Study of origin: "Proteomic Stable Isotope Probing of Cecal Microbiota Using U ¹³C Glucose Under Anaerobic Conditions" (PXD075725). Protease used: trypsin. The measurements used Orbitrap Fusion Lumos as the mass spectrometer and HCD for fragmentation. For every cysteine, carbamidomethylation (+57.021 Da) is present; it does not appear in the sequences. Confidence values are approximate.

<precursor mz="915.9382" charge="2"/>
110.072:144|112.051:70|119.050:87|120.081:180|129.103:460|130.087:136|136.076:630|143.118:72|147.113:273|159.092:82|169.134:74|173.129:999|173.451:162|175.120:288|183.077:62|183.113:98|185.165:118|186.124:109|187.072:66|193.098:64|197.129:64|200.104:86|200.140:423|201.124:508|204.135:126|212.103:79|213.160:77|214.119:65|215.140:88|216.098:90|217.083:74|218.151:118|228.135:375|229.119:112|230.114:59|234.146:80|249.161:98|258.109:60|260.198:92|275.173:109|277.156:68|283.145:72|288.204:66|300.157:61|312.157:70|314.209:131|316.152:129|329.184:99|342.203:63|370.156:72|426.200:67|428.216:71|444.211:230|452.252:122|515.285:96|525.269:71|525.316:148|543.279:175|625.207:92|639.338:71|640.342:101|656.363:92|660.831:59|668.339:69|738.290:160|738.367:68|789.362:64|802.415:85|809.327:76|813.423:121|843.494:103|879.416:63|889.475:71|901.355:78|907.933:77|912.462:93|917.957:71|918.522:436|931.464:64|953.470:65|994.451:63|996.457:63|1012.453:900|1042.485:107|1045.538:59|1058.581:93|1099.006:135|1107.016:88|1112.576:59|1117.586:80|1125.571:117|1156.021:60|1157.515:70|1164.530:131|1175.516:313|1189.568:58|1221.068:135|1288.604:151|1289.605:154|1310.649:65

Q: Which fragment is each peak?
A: 147.11 y1, 204.14 y2, 275.17 y3, 525.32 y5, 640.34 y6, 1012.45 y9, 1175.52 y10, 1288.60 y11, 228.14 b2, 329.18 b3, 444.21 b4, 543.28 b5, 656.36 b6, 129.10 y1-H2O, 130.09 y1-NH3, 186.12 y2-H2O, 994.45 y9-H2O, 1157.52 y10-H2O, 312.16 b3-NH3, 426.20 b4-H2O, 525.27 b5-H2O, 639.34 b6-NH3, 200.14 a2, 515.29 a5, 316.15 int TDV, 625.21 int PCDDH, 738.29 int PCDDHI, 110.07 imm H, 136.08 imm Y, 1289.61 y11 isotope

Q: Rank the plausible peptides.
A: NLTDVLYPCDDHIAGK
Probability: 99%
Alternative assignments: none

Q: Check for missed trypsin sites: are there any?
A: None.

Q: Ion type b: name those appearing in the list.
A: b2, b3, b4, b5 and b6.